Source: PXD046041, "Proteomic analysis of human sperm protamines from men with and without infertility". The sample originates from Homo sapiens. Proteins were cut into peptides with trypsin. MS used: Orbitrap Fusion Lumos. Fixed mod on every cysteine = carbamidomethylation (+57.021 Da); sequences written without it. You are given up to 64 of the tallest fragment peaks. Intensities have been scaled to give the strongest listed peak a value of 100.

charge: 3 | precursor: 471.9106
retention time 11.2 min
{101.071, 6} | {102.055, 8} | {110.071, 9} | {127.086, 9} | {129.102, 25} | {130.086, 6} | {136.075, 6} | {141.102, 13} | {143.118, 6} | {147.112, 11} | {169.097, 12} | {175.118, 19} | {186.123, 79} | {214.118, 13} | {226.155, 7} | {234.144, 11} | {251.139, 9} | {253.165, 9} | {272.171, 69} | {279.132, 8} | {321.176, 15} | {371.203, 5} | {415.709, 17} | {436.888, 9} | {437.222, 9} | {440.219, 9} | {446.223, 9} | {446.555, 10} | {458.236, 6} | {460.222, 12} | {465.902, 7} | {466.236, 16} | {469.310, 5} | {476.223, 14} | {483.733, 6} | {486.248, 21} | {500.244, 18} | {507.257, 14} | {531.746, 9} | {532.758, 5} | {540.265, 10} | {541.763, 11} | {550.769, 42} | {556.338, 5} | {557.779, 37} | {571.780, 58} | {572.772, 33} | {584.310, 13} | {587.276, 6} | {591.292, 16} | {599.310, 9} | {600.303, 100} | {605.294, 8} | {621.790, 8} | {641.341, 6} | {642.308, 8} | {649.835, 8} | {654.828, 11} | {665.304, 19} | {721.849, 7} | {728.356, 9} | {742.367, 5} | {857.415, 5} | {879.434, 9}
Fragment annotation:
| m/z | ion |
|---|---|
| 175.118 | y1+ |
| 272.171 | y2+ |
| 415.709 | y7++ |
| 572.772 | y11++ |
| 584.310 | b6+ |
| 641.341 | b7+ |
| 321.176 | b7++ |
| 728.356 | b8+ |
| 857.415 | b9+ |
| 507.257 | b10++ |
| 571.780 | b11++ |
| 642.308 | y12-NH3++ |
| 253.165 | b2-NH3+ |
| 127.086 | b2-NH3++ |
| 465.902 | p-H2O+++ |
| 466.236 | p-NH3+++ |
| 102.055 | E immonium |
Leading candidate: LRGAGEGSEREPR - 99%
Modifications: none
Formula: C56H96N22O21
Cleavages seen: 8 of 12
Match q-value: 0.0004
Source protein: Uncharacterized protein C20orf144 (C20orf144, Q9BQM9)
Location: 80-92
Species: Homo sapiens
Measured neutral mass: 1412.710 Da
Order not fixed by the main ion series: L1-R2, G3-E6